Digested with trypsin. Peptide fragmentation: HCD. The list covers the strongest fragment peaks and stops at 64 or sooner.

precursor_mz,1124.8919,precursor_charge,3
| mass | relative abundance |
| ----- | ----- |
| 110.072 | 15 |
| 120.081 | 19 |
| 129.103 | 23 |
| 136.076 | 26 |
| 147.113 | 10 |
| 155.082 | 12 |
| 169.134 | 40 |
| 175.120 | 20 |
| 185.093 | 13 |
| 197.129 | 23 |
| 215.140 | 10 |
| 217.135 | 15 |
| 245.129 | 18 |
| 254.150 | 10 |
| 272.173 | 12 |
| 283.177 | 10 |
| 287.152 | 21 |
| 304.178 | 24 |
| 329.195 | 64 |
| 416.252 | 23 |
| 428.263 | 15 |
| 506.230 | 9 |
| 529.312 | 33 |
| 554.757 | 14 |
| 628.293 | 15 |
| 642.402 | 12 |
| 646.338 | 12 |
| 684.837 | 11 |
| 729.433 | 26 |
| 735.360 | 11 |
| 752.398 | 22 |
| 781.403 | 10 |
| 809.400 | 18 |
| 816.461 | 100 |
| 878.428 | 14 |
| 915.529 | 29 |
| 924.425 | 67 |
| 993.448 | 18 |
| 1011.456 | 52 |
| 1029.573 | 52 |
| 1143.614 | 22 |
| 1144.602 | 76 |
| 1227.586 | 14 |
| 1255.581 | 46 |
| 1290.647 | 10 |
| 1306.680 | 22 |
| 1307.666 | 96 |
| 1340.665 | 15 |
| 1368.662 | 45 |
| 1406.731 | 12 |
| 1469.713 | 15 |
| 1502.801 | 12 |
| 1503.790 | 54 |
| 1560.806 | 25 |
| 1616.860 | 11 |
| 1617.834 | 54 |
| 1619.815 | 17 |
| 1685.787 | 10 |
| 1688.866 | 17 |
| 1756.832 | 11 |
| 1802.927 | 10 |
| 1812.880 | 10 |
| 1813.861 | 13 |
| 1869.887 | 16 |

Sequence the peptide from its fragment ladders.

The precursor is at m/z 1124.8919, its charge is 3+, and its neutral mass is 3371.654 Da.

y ladder, starting at 19.018 for water plus a proton, read from the C-terminus:
y1 175.120: +156.102 = R
y2 272.173: +97.053 = P
y3 329.195: +57.022 = G
y4 428.263: +99.068 = V
y5 529.312: +101.049 = T
y6 642.402: +113.090 = L/I
y7 729.433: +87.031 = S
y8 816.461: +87.028 = S
y9 915.529: +99.068 = V
y10 1029.573: +114.044 = N
y11 1144.602: +115.029 = a mass that would fit D
y12 1307.666: +163.064 = Y
y13 1406.731: +99.065 = V
y14 1503.790: +97.059 = P
y15 1560.806: +57.016 = G
y16 1617.834: +57.028 = G
y17 1688.866: +71.032 = A
y18 1802.927: +114.061 = N
MH+ minus the last y ion: 1569.73 = a gap (residues unknown)

b series, reading in from the N-terminus, initial value a proton (1.007):
b2 304.178: +303.171 = possibly F + R
b ion 646.338: +342.160 = a gap (residues unknown)
b ion 809.400: +163.062 = Y
b ion 924.425: +115.025 = D
b ion 1011.456: +87.031 = S
b ion 1255.581: +244.125 = possibly F + P, or L/I + M
b ion 1368.662: +113.081 = L/I
b ion 1469.713: +101.051 = T
b ion 1812.880: +343.167 = a gap (residues unknown)
b ion 1869.887: +57.007 = G

Given the precursor mass, the b ion at 1469.713 and the y ion at 1802.927 break bonds that are 101.03 apart: T

These steps get as far as <gap 303.171><gap 342.160>YDS<gap 244.125>LTTNAGGPVY<gap 115.029>NVSSLTVGPR, leaving the gaps open. Any L could be I.

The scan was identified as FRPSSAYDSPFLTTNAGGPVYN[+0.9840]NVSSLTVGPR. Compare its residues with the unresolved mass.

- FR: calculated 303.170, observed 303.171
- PSSA: calculated 342.154, observed 342.160
- PF: calculated 244.121, observed 244.125
- N[+0.9840]: calculated 115.027, observed 115.029
Peptide mass: 3371.642 Da (calculated).

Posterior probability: 0.95
Peak identities:
120.081  immonium F
136.076  immonium Y
155.082  internal GP
169.134  internal PV-CO
175.120  y(1)+
185.093  internal PS
197.129  internal PV
215.140  internal LT
217.135  internal PF-CO
245.129  internal PF
254.150  internal GPV
272.173  y(2)+
287.152  b(2)-NH3+
304.178  b(2)+
329.195  y(3)+
428.263  y(4)+
506.230  b(9)++
529.312  y(5)+
554.757  b(10)++
628.293  b(11)++
642.402  y(6)+
646.338  b(6)+
684.837  b(12)++
729.433  y(7)+
735.360  b(13)++
752.398  y(14)++
781.403  a(7)+
809.400  b(7)+
816.461  y(8)+
878.428  b(16)++
915.529  y(9)+
924.425  b(8)+
993.448  b(9)-H2O+
1011.456  b(9)+
1029.573  y(10)+
1144.602  y(11)+
1227.586  a(11)+
1255.581  b(11)+
1290.647  y(12)-NH3+
1307.666  y(12)+
1340.665  a(12)+
1368.662  b(12)+
1406.731  y(13)+
1469.713  b(13)+
1503.790  y(14)+
1560.806  y(15)+
1617.834  y(16)+
1688.866  y(17)+
1802.927  y(18)+
1812.880  b(17)+
1869.887  b(18)+